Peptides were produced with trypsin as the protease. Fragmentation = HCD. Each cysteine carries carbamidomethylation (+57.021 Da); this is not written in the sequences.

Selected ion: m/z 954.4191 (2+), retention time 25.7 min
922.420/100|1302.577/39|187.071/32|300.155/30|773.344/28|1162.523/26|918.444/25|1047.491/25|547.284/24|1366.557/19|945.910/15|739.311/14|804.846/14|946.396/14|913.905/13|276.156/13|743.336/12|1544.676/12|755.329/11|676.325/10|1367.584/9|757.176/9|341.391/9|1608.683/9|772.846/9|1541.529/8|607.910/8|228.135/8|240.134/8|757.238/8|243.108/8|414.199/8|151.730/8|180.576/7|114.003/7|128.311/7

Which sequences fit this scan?
DAINQGM(ox)DEELERDEK (confidence 0.99)

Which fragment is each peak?
187.071 = b2, 228.135 = int. IN, 243.108 = int. NQ, 276.156 = y2, 300.155 = b3, 414.199 = b4, 547.284 = y4, 676.325 = y5, 739.311 = y12-NH3++, 772.846 = y13-CH4SO++, 804.846 = y13++, 918.444 = y7, 922.420 = parent-CH4SO++, 945.910 = parent-NH3++, 1047.491 = y8, 1162.523 = y9, 1302.577 = y11-CH4SO, 1544.676 = y13-CH4SO, 1608.683 = y13

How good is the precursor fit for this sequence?
Error in ppm: +1.2 (calculated m/z 954.4180).

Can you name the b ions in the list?
b2, b3 and b4.

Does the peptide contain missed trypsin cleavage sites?
1, namely after R13.

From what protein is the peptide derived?
Pyruvate dehydrogenase E1 component subunit beta, mitochondrial (PDHB, P11177, Homo sapiens), residues 37 to 52.